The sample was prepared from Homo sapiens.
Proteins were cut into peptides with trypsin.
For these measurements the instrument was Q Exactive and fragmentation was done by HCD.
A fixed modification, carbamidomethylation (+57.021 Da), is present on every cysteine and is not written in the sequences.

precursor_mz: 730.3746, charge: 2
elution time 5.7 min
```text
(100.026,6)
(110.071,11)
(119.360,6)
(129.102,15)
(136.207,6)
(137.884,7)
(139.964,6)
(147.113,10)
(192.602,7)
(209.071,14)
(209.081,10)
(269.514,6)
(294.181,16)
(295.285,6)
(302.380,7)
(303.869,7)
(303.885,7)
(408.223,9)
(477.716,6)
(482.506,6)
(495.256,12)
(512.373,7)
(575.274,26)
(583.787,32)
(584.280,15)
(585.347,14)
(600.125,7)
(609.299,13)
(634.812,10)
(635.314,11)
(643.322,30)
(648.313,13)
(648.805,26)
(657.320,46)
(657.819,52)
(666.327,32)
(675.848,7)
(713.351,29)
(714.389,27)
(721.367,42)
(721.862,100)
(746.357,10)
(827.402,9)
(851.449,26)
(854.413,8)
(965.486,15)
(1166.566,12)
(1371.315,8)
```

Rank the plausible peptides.
RSVNKEHNSNFK (confidence 99%)

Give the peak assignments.
  110.071 imm H
  129.102 y1-H2O
  147.113 y1
  294.181 y2
  408.223 y3
  495.256 y4
  575.274 b10-NH3(2+)
  583.787 b10(2+)
  585.347 b5
  609.299 y5
  643.322 y11-H2O(2+)
  648.313 b11-H2O(2+)
  648.805 b11-NH3(2+)
  657.320 b11(2+)
  657.819 b11(2+)+i
  714.389 b6
  721.367 p-H2O(2+)
  721.862 p-NH3(2+)
  746.357 y6
  851.449 b7
  965.486 b8
  1166.566 b10